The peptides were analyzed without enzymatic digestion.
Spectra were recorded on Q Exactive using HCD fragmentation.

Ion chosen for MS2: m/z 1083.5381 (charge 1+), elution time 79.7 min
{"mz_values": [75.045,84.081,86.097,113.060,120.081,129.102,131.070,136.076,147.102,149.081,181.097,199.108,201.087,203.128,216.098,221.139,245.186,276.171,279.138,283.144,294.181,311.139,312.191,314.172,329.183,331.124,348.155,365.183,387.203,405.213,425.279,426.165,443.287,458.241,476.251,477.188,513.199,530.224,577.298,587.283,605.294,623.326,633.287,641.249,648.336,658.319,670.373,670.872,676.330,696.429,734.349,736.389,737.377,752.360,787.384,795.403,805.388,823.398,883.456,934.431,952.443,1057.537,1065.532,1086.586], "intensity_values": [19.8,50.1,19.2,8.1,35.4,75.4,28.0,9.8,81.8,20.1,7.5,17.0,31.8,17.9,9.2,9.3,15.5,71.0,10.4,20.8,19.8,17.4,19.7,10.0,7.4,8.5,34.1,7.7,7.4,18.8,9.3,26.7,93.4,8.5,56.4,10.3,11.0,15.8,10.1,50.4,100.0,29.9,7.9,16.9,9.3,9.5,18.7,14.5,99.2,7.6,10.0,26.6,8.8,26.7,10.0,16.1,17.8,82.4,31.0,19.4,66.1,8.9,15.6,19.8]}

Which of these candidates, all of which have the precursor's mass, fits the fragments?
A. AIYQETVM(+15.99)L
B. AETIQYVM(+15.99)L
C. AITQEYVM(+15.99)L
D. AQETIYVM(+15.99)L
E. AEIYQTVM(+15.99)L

Answer: E, AEIYQTVM(+15.99)L.

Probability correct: 0.90
Lower-ranked matches: FYDSQPTLI (prob. 0.05)
Identified fragments for the first candidate: imm L/I = 86.097 | imm Y = 136.076 | b2 = 201.087 | y2 = 279.138 | b3 = 314.172 | int. QTV = 329.183 | int. IYQ = 405.213 | a5 = 577.298 | b5-H2O = 587.283 | b5 = 605.294 | y6-H2O = 752.360 | y7 = 883.456 | b8-H2O = 934.431 | b8 = 952.443 | prec-H2O = 1065.532